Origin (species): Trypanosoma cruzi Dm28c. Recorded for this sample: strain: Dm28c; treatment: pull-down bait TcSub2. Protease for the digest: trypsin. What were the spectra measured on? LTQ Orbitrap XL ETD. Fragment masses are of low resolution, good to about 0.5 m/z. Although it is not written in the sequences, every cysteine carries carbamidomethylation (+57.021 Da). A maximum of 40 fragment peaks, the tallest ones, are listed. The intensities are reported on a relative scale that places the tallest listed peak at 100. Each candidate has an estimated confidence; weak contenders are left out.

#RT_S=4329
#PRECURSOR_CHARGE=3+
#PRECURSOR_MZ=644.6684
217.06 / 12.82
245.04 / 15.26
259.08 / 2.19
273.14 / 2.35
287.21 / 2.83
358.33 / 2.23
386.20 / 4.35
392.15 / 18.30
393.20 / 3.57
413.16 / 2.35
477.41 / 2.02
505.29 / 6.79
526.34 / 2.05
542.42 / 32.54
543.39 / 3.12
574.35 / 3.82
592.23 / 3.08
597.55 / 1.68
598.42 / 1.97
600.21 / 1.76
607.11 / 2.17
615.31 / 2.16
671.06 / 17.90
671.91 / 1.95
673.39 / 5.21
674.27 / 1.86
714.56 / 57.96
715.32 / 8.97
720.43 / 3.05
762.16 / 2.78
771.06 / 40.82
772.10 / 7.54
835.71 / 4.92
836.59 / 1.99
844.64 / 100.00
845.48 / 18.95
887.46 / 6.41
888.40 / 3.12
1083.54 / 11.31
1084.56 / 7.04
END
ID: (+26)-AFFLSAGEPVDVFIHEK (high)
Modified residues: an acetaldehyde adduct on the N-terminus | Mass error: +0.2 ppm | Measured neutral mass: 1930.983 Da | Residues whose order the peaks leave open: A1-F2, A6-G7, P9-V10, D11-V12, H15-K17
Peak labels: {"y15²⁺": 844.64, "y13²⁺": 714.56, "y14²⁺": 771.06, "y9²⁺": 542.42, "b3": 392.15, "y12²⁺": 671.06, "b2": 245.04, "a2": 217.06, "y9": 1083.54, "y9 isotope": 1084.56, "b4": 505.29, "y7": 887.46, "y5": 673.39, "b5-H2O": 574.35, "b3 isotope": 393.20, "y7 isotope": 888.40, "b5": 592.23, "b7": 720.43, "y3": 413.16, "y2-NH3": 259.08, "y4": 526.34, "y5 isotope": 674.27}